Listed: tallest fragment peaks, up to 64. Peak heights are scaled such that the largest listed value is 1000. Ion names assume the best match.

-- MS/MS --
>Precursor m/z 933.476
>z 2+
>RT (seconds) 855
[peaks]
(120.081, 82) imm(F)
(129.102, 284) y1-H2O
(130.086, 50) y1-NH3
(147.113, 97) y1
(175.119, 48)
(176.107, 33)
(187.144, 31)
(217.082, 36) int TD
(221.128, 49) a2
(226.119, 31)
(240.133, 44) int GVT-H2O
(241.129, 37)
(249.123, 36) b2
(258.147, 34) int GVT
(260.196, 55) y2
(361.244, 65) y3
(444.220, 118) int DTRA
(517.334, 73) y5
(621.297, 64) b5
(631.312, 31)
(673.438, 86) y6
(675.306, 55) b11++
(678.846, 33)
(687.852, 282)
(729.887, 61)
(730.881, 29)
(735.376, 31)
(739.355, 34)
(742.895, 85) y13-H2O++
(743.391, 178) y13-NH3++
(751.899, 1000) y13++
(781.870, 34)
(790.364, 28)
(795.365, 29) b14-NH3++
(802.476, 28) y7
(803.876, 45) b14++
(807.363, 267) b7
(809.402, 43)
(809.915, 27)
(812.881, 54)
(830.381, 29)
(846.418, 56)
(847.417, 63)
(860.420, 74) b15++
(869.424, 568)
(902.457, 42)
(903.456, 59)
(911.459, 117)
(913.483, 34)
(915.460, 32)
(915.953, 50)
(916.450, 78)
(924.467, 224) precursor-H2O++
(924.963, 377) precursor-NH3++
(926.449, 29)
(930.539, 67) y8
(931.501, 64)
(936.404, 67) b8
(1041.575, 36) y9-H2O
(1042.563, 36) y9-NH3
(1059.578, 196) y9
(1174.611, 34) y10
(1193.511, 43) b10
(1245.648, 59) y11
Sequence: FTDTRADEQERGVTIK - confident
Elemental formula: C78H128N24O29
Calculated mass: 1864.9279 Da
Explained intensity: 66%
Backbone bonds with an ion: 12 of 15
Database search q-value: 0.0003
Stretches of unproven order: F1-T2, T4-R5, G12-V13

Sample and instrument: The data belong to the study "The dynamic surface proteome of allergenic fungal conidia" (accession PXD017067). Live conidia washed in ammonium bicarbonate, shaved with trypsin for 5 min, filtered and dried; secreted proteins purified by C4 SPE and digested. Nano-RSLC C18 reversed-phase, Q Exactive Plus/HF, positive mode, Top10 DDA with HCD. Sample details: organism: Alternaria alternata; material: resting conidia. Protein cleavage by trypsin.